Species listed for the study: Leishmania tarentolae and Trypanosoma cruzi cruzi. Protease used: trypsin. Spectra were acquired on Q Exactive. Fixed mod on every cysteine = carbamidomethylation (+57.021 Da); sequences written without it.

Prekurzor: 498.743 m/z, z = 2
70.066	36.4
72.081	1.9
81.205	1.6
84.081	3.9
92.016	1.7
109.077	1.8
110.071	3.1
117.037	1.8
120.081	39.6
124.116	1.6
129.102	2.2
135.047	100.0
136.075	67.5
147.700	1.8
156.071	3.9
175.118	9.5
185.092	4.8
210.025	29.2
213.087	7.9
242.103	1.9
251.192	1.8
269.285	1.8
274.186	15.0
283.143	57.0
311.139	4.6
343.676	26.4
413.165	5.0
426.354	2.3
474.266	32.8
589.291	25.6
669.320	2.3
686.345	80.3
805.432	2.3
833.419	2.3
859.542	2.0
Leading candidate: YFPDAEVR
Confidence: secure, 99%
Close rivals: n/a
Theoretical neutral mass: 995.4712 Da | Intensity explained: 72%
Peak identities:
- y1, 175.118
- y2, 274.186
- y4, 474.266
- y5, 589.291
- y6, 686.345
- y6(2+), 343.676
- y7, 833.419
- b2, 311.139
- y6-NH3, 669.320
- a2, 283.143
- int(PD-CO), 185.092
- int(PD), 213.087
- int(PDAE), 413.165
- imm. P, 70.066
- imm. V, 72.081
- imm. F, 120.081
- imm. Y, 136.075